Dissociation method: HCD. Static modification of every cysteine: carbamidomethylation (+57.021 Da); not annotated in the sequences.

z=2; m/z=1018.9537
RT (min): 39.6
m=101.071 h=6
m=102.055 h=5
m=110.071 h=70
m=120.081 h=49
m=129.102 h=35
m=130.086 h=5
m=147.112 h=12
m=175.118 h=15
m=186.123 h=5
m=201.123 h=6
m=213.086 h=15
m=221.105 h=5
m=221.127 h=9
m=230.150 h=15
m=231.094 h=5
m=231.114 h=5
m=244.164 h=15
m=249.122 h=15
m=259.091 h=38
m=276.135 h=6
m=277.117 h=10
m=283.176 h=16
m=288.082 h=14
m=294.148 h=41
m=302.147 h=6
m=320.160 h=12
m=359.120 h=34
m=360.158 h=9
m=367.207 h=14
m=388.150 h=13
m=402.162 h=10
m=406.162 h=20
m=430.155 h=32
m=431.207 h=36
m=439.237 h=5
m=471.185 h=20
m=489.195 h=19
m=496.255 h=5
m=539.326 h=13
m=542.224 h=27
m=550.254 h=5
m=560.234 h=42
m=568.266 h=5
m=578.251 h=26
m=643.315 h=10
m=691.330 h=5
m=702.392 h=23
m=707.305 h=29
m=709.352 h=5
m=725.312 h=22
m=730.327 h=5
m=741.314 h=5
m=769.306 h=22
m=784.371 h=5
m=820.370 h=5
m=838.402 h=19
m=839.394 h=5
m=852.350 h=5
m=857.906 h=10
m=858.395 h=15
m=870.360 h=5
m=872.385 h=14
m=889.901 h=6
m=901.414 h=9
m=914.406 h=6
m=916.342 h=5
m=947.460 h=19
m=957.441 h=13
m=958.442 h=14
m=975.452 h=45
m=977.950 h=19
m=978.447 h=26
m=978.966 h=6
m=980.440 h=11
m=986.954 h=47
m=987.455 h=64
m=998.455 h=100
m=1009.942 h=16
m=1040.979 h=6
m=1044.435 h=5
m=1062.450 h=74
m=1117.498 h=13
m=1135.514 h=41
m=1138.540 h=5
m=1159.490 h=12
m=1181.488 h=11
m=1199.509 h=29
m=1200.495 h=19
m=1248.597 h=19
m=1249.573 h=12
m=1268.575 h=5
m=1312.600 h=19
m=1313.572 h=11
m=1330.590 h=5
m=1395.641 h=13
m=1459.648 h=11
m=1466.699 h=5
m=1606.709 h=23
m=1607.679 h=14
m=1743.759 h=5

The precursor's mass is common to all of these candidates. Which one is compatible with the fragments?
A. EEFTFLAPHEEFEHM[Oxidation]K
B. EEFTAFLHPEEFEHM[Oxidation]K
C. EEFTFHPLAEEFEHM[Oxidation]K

B = EEFTAFLHPEEFEHM[Oxidation]K.

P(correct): 0.99
Marked peaks: 102.055 is a1; 110.071 is imm(H); 120.081 is imm(F); 129.102 is y1-H2O; 130.086 is y1-NH3; 147.112 is y1; 221.127 is int. FT-CO; 230.150 is y2-CH4SO; 231.094 is a2; 231.114 is int. FT-H2O; 249.122 is int. FT; 259.091 is b2; 276.135 is y2-H2O; 277.117 is y2-NH3; 294.148 is y2; 302.147 is int. FTA-H2O; 320.160 is int. FTA; 367.207 is y3-CH4SO; 388.150 is b3-H2O; 406.162 is b3; 431.207 is y3; 489.195 is b4-H2O; 560.234 is b5-H2O; 578.251 is b5; 643.315 is y5-CH4SO; 707.305 is y5; 725.312 is b6; 730.327 is y11²⁺; 838.402 is b7; 872.385 is b14²⁺; 889.901 is y14²⁺; 947.460 is a8; 957.441 is b8-H2O; 958.442 is b8-H2O iso1; 975.452 is b8; 986.954 is precursor-CH4SO²⁺; 987.455 is precursor-CH4SO²⁺ iso1; 998.455 is y8-CH4SO; 1009.942 is precursor-H2O²⁺; 1044.435 is y8-H2O; 1062.450 is y8; 1135.514 is y9-CH4SO; 1181.488 is y9-H2O; 1199.509 is y9; 1248.597 is y10-CH4SO; 1312.600 is y10; 1330.590 is b11; 1459.648 is y11; 1466.699 is y12-CH4SO; 1606.709 is b13; 1743.759 is b14